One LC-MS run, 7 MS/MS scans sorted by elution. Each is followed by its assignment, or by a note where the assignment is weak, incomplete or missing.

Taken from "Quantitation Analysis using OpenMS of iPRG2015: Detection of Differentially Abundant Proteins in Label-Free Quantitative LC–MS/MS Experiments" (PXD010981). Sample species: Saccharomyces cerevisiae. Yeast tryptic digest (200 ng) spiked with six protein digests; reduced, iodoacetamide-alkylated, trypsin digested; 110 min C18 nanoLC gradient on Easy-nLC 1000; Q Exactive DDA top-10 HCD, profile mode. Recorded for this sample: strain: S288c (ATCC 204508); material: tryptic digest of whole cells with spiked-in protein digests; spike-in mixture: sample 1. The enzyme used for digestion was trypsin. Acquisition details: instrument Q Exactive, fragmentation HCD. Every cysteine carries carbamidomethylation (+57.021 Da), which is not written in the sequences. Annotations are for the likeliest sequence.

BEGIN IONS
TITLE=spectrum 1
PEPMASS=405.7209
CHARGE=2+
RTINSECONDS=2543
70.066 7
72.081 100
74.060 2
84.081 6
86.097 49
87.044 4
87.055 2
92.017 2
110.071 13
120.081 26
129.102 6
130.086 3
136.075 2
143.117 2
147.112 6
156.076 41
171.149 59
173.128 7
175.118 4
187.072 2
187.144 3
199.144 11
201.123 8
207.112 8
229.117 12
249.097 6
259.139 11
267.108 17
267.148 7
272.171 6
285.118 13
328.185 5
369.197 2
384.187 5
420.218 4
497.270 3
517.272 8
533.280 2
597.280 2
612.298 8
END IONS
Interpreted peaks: none made
Assignment: unknown

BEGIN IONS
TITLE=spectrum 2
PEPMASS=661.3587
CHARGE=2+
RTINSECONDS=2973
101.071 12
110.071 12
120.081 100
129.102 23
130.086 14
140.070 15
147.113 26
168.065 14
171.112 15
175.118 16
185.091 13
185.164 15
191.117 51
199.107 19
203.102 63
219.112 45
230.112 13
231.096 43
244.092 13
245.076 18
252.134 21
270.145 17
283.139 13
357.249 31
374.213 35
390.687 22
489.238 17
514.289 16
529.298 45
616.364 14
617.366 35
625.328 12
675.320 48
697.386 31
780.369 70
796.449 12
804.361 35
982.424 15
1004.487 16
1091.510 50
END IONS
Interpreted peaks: none made
Assignment: no reliable match

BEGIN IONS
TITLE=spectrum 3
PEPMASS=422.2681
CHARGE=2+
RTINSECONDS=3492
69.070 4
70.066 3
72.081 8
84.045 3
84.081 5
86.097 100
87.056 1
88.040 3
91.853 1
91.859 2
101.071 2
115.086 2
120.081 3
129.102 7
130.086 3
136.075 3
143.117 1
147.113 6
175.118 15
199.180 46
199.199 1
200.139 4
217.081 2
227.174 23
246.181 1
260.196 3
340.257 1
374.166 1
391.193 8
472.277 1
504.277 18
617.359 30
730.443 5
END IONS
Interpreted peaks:
175.12	y1
391.19	y3
504.28	y4
617.36	y5
730.44	y6
227.17	b2
340.26	b3
374.17	y3-NH3
199.18	a2
217.08	internal TD
86.10	immonium L/I
88.04	immonium D
Assignment: ILIITDR [0.85]; else none of these [0.15]
Mods: none
Bonds covered: 5 of 6
Residues whose order the peaks leave open: T5-D6

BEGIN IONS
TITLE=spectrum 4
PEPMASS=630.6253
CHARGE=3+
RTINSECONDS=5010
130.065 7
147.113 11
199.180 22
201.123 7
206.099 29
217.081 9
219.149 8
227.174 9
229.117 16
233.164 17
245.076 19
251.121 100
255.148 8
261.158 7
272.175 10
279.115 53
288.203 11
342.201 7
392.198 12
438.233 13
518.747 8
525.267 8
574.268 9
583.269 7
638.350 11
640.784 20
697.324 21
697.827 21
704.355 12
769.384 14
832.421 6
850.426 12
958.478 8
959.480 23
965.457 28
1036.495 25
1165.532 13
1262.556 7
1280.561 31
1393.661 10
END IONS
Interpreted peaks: none made
Assignment: no reliable match

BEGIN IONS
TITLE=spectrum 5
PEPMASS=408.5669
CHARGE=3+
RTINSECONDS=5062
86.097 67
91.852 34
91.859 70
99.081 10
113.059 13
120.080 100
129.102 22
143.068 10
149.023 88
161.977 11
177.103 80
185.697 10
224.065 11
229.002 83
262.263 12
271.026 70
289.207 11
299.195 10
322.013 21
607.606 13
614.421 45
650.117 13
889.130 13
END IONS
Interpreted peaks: none made
Assignment: none found

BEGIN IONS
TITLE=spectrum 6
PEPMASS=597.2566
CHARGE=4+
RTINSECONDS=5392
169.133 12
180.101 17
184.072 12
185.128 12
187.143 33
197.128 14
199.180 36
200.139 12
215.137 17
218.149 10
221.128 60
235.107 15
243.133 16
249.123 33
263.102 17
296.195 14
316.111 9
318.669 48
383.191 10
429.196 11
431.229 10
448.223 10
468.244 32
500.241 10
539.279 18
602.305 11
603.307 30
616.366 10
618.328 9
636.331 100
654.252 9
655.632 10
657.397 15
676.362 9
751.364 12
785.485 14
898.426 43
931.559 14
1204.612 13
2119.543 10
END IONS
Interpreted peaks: none made
Assignment: unknown

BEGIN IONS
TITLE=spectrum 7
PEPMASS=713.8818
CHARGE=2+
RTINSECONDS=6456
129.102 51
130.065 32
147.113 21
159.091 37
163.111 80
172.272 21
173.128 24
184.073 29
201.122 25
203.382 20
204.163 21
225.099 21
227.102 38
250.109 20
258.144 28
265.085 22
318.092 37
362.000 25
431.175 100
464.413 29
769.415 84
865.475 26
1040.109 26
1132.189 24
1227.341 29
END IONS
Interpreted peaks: none made
Assignment: unknown